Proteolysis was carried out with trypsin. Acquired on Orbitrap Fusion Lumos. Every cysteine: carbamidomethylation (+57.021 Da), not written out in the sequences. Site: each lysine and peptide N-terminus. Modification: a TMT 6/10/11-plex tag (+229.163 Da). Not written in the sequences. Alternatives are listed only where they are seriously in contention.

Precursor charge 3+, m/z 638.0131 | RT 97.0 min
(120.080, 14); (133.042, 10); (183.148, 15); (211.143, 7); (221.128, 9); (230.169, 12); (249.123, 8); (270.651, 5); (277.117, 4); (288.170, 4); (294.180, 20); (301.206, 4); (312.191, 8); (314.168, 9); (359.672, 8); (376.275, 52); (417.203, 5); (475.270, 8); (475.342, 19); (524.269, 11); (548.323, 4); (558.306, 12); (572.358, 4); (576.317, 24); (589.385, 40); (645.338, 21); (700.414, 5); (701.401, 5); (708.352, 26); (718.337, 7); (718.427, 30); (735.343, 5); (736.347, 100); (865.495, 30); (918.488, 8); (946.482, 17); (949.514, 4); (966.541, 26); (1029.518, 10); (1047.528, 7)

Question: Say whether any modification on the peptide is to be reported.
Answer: Nope.

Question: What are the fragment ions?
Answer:
  376.275 y1
  475.342 y2
  589.385 y3
  718.427 y4
  865.495 y5
  966.541 y6
  301.206 b1
  475.270 b3
  576.317 b4
  736.347 b5
  946.482 b7
  1047.528 b8
  572.358 y3-NH3
  700.414 y4-H2O
  701.401 y4-NH3
  949.514 y6-NH3
  558.306 b4-H2O
  718.337 b5-H2O
  1029.518 b8-H2O
  548.323 a4
  708.352 a5
  918.488 a7
  183.148 internal-PL-CO
  211.143 internal-PL
  221.128 internal-TF-CO
  249.123 internal-TF
  277.117 internal-FE
  294.180 internal-PLT-H2O
  312.191 internal-PLT
  120.080 Imm-F
  133.042 Imm-C(cam)
  230.169 cleaved tag

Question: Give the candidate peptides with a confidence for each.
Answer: {"ASSTCPLTFENVK": "99%"}

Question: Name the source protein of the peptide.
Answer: Short/branched chain specific acyl-CoA dehydrogenase, mitochondrial (ACADSB, A0ABI7X857), residues 293 to 305.